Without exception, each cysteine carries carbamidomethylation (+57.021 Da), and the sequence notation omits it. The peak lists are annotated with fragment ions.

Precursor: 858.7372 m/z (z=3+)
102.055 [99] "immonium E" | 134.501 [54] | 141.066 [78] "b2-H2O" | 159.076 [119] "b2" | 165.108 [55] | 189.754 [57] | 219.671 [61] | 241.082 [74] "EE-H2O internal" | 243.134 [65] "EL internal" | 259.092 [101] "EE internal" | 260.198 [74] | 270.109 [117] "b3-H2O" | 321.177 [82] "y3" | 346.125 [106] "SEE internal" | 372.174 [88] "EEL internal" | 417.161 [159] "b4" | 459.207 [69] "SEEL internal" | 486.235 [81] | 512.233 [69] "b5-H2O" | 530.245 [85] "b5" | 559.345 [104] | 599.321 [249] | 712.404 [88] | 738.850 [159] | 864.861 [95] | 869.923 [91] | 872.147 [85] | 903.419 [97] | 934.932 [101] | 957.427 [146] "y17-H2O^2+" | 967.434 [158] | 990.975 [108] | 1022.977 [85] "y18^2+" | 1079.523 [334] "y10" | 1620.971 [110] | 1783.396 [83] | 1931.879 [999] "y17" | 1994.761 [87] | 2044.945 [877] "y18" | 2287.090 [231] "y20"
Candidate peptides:
1. ASEELIETLEDHQGQLQNM[Oxidation]ASSK: highly likely
Calculated mass: 2573.1915 Da
Intensity explained: 67%
Species: Drosophila melanogaster
Precursor neutral mass: 2573.190 Da
Order not shown by the fragments: A1-S2, E7-Q13, G14-A20, S21-K23

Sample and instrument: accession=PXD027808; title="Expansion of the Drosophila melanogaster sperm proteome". Species sampled: Drosophila melanogaster. The protease used was trypsin. Measurements were performed with Q Exactive as the instrument.